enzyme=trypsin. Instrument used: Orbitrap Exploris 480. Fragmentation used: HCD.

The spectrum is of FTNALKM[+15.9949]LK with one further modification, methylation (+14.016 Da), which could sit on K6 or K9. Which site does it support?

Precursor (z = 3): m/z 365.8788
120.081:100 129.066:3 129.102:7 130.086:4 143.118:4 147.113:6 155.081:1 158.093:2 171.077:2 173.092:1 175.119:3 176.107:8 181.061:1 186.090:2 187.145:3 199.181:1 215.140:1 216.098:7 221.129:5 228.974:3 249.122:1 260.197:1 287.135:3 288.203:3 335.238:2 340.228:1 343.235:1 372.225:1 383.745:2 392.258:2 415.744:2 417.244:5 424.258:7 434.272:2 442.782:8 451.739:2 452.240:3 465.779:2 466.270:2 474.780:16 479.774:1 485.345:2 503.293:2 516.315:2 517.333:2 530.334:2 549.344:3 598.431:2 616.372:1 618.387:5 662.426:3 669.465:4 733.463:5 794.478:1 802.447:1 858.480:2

It sits on K6: FTNALK[+14.0157]M[+15.9949]LK. Judged by y1 at 147.113 and y2 at 260.197, the fit is to K6 and not to K9.

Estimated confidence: highly likely
Annotated peaks:
  120.081 Imm-F
  474.780 y8²⁺
  442.782 y8-CH4SO²⁺
  424.258 y7²⁺
  216.098 internal TN
  129.102 y1-H2O
  147.113 y1
  221.129 a2
  733.463 y6
  669.465 y6-CH4SO
  130.086 y1-NH3
  662.426 y5
  549.344 y4
  287.135 internal TNA
  392.258 y7-CH4SO²⁺
  598.431 y5-CH4SO
  415.744 y7-NH3²⁺
  485.345 y4-CH4SO
  466.270 y8-NH3²⁺
  465.779 y8-H2O²⁺
  249.122 b2
  343.235 y3-CH4SO
  260.197 y2